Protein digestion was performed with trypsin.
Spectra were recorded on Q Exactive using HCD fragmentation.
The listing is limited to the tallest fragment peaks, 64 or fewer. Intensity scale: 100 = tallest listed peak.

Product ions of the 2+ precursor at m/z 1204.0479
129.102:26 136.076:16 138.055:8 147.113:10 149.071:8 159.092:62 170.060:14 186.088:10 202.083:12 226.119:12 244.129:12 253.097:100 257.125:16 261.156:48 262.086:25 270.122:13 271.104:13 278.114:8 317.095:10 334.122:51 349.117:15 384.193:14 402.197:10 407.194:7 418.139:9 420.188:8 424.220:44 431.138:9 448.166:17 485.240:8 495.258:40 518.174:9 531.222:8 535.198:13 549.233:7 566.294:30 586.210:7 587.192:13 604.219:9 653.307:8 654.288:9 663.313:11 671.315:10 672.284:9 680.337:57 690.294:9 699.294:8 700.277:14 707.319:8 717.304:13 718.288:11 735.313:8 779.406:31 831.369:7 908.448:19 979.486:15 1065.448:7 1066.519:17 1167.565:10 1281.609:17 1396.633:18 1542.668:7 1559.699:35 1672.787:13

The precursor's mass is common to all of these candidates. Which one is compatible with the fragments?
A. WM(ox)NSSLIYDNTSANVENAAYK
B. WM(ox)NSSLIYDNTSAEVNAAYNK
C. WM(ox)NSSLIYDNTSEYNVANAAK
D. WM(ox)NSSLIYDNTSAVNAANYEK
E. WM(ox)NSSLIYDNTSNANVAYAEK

Result: B, WM(ox)NSSLIYDNTSAEVNAAYNK.

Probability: 99%
Matched peaks: 159.092 [imm. W], 680.337 [y_6+], 334.122 [b_2+], 261.156 [y_2+], 424.220 [y_3+], 495.258 [y_4+], 1559.699 [y_14+], 779.406 [y_7+], 566.294 [y_5+], 129.102 [y_1-H2O+], 262.086 [int. M(ox)N], 908.448 [y_8+], 1396.633 [y_13+], 448.166 [b_3+], 1066.519 [y_10+], 1281.609 [y_12+], 136.076 [imm. Y], 257.125 [int. NAA], 979.486 [y_9+], 349.117 [int. M(ox)NS], 1672.787 [y_15+], 717.304 [b_6-H2O+], 270.122 [b_2-CH4SO+], 535.198 [b_4+], 202.083 [int. NS], 244.129 [y_2-NH3+], 718.288 [b_6-NH3+], 663.313 [y_6-NH3+], 1167.565 [y_11+], 147.113 [y_1+], 402.197 [int. NSSL], 671.315 [b_6-CH4SO+], 186.088 [int. NA], 518.174 [b_4-NH3+], 604.219 [b_5-H2O+], 431.138 [b_3-NH3+], 707.319 [a_6+], 278.114 [int. YN], 735.313 [b_6+], 420.188 [int. NAAY], 407.194 [y_3-NH3+], 831.369 [b_7-NH3+], 1542.668 [y_14-NH3+]